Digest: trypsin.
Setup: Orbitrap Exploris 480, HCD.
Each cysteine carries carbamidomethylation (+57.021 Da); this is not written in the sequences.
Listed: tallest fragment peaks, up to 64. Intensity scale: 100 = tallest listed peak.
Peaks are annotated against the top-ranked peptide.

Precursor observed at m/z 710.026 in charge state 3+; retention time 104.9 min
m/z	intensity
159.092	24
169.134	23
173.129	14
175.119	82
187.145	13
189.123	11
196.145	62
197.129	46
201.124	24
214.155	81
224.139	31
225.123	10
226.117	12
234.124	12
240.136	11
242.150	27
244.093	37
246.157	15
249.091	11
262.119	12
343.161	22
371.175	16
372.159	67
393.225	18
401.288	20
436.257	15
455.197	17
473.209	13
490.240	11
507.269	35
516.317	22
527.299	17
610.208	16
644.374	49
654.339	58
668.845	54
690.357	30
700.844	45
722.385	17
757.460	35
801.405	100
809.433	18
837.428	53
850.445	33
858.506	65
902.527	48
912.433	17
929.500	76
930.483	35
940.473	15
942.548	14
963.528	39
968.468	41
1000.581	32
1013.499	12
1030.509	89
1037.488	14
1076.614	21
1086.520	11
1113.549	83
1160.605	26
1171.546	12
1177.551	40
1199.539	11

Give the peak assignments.
y1+ +R = 175.119; y3+ +II = 401.288; y4+ +D = 516.317; y5+ +Q = 644.374; y6+ +L = 757.460; y7+ +T = 858.506; y9+ +AA = 1000.581; y10+ +C = 1160.605; y13++ +YFM = 801.405; b4+ = 527.299; b5+ +Y = 690.357; b6+ +F = 837.428; b7+ +M = 968.468; b9+ +CA = 1199.539; b15-NH3++ = 912.433; a6+ = 809.433; a7+ = 940.473; a9+ = 1171.546

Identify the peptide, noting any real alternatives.
LRQEYFMCAATLQDIIR
Posterior probability: 98%
Close rivals: none
Further peaks fit a co-eluting peptide: QIM[Oxidation]TQFFNFAR, charge 2, m/z 709.85; its peaks: b2+ = 242.150; y2+ = 246.157; y3+ = 393.225; y4+ = 507.269; y5+ = 654.339; y8+ = 1030.509; y9+ = 1177.551